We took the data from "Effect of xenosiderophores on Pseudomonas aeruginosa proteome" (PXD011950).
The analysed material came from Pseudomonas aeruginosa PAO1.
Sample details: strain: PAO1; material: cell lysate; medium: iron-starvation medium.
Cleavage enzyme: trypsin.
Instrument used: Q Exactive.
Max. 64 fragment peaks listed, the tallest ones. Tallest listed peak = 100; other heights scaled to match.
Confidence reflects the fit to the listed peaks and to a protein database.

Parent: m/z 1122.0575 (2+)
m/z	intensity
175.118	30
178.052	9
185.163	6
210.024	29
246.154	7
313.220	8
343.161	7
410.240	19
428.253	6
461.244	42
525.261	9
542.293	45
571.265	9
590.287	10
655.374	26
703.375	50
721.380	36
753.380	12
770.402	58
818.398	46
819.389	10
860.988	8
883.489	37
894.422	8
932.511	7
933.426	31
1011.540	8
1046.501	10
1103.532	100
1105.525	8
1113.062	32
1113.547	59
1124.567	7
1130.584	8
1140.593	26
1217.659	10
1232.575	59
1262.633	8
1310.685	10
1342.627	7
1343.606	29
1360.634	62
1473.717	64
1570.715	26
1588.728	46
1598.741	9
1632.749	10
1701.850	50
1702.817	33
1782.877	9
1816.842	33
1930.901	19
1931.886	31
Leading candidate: KALNDLDIQEGLDDLEGSAAR [99%]
Modified residues: none
Molecular formula: C93H155N27O37
Theoretical neutral mass: 2242.1077 Da
Precursor error: -3.2 ppm
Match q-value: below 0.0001
Species: Pseudomonas aeruginosa
Assigned peaks:
1103.532  y11
1473.717  y14
1360.634  y13
1113.547  p-NH3^2+
1232.575  y12
770.402  b7
1701.850  y16
703.375  y7
818.398  y8
1588.728  y15
542.293  b5
461.244  y5
883.489  b8
1816.842  y17
1113.062  p-H2O^2+
933.426  y9
175.118  y1
1343.606  y13-NH3
655.374  b6
1140.593  b10
1570.715  y15-H2O
410.240  b4-NH3
1930.901  y18
753.380  b7-NH3
1310.685  b12
590.287  y6
1046.501  y10
1782.877  b16
525.261  b5-NH3
313.220  b3
1011.540  b9
1342.627  y13-H2O
246.154  y2
343.161  internal LND